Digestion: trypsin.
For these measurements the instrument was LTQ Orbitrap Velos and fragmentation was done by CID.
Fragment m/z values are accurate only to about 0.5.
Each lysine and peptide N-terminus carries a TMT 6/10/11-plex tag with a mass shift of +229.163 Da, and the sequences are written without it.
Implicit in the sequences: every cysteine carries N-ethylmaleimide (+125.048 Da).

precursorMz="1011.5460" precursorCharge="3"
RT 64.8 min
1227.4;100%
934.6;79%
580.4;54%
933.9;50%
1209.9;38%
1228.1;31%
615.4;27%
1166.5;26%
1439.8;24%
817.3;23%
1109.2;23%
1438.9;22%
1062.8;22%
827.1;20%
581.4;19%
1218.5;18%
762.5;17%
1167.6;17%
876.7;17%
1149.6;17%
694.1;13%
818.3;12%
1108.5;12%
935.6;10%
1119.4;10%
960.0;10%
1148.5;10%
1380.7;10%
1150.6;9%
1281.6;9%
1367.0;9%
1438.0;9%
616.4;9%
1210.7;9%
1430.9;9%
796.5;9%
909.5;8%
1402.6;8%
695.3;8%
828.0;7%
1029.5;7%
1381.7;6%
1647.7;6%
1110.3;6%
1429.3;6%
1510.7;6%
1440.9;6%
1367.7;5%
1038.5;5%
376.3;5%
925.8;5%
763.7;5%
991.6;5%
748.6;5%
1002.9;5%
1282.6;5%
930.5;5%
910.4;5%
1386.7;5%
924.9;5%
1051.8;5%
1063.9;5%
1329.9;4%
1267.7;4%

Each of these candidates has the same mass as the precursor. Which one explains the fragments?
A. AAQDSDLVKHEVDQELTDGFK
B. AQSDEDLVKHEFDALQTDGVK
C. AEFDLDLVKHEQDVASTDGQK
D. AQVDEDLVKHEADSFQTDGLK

A fits best.

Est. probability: 99%
Peak assignments: 376.3 is y1; 580.4 is y3; 581.4 is y3 13C; 615.4 is b4; 616.4 is b4 13C; 694.1 is b9²⁺; 762.5 is b10²⁺; 796.5 is y5; 817.3 is b6; 818.3 is b6 13C; 827.1 is b11²⁺; 876.7 is b12²⁺; 909.5 is y6; 910.4 is y6 13C; 924.9 is b13-H2O²⁺; 930.5 is b7; 933.9 is b13²⁺; 1029.5 is b8; 1038.5 is y7; 1062.8 is b15²⁺; 1108.5 is y15²⁺; 1119.4 is b16²⁺; 1148.5 is y8-H2O; 1149.6 is y8-NH3; 1150.6 is y8-NH3 13C; 1166.5 is y8; 1167.6 is y8 13C; 1209.9 is y17²⁺; 1227.4 is b18²⁺; 1281.6 is y9; 1282.6 is y9 13C; 1367.0 is y20²⁺; 1380.7 is y10; 1381.7 is y10 13C; 1386.7 is b9